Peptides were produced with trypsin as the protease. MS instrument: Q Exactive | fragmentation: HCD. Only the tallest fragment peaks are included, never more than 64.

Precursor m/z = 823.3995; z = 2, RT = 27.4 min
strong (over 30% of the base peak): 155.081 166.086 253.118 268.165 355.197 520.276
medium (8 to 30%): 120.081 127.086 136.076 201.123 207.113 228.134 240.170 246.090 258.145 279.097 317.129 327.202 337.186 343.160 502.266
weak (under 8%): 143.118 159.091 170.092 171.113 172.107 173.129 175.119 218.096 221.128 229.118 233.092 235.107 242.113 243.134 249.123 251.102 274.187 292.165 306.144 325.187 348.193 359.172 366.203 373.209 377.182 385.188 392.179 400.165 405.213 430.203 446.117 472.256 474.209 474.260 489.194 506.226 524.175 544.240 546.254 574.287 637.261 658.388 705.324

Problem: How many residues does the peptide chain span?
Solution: 15 residues in total.

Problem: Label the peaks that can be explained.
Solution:
ion	m/z
y1	166.086
y2	253.118
y3	366.203
y5	520.276
b2	279.097
b3	392.179
b4	506.226
b5	637.261
y2-H2O	235.107
y3-H2O	348.193
y4-H2O	405.213
y5-H2O	502.266
b4-NH3	489.194
a2	251.102
int(GLS)	258.145
int(GIP)	268.165
int(TFG)	306.144
int(NMA)	317.129
int(GIPG)	325.187
int(DLN)	343.160
int(PGLS)	355.197
int(LNM)	359.172
int(ATFG)	377.182
imm(F)	120.081
imm(Y)	136.076

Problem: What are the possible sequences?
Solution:
#1 YDLNMATFGIPGLSF: 99%

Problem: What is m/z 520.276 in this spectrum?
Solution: mz=520.276; ion=y5; description=the last 5 residues (PGLSF), charge 1+

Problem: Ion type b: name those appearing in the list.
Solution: b2, b3, b4 and b5.